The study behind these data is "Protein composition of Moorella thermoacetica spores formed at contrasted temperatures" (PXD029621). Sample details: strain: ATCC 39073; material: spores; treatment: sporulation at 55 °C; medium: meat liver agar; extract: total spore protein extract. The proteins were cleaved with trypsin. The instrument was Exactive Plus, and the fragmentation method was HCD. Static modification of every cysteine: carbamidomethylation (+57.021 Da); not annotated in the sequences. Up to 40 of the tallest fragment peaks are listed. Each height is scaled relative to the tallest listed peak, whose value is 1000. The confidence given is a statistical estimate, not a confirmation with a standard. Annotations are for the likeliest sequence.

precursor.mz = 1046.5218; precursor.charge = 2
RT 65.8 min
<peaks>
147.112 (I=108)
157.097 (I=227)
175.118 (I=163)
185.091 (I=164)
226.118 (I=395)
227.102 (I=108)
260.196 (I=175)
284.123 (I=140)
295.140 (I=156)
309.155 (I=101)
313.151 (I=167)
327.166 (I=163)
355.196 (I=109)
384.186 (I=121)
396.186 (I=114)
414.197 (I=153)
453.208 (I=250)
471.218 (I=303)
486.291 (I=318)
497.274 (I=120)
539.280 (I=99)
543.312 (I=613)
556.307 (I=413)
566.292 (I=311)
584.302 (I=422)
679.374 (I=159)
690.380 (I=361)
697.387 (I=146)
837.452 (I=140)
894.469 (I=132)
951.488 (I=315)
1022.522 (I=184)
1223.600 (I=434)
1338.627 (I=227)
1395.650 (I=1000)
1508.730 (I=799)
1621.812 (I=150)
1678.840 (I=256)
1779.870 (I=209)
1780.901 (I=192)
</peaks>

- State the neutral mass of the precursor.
  A neutral mass of 2091.029 Da follows from (m/z − 1.00728) × 2.

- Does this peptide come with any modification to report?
  Modifications to report: none.

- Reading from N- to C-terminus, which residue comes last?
  Lysine, written K.

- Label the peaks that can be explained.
  y1 (147.112), a2 (157.097), b2 (185.091), PQ internal (226.118), PE internal (227.102), y2 (260.196), GPE internal (284.123), b3-H2O (295.140), PQT-H2O internal (309.155), b3 (313.151), PQT internal (327.166), PQTG internal (384.186), b4-H2O (396.186), b4 (414.197), b5-H2O (453.208), b5 (471.218), y4 (486.291), PQTGI internal (497.274), y5 (543.312), a6 (556.307), b6-H2O (566.292), b6 (584.302), b7-H2O (679.374), y6 (690.380), b7 (697.387), y7 (837.452), y8 (894.469), y9 (951.488), y10 (1022.522), y12 (1223.600), y13 (1338.627), y14 (1395.650), y15 (1508.730), y16 (1621.812), y17 (1678.840), y18 (1779.870)

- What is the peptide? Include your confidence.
  SPQTGILGDSNAGGFFGPELK
Assignment confidence: 0.99

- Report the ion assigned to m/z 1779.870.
  The signal at m/z 1779.870 is annotated y18: the last 18 residues (TGILGDSNAGGFFGPELK), charge 1+.

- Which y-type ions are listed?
  y1, y2, y4, y5, y6, y7, y8, y9, y10, y12, y13, y14, y15, y16, y17 and y18.

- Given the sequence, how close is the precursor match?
  The calculated m/z comes out at 1046.5209, for an error of +0.8 ppm.

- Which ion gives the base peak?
  mz=1395.650; ion=y14; description=the last 14 residues (GDSNAGGFFGPELK), charge 1+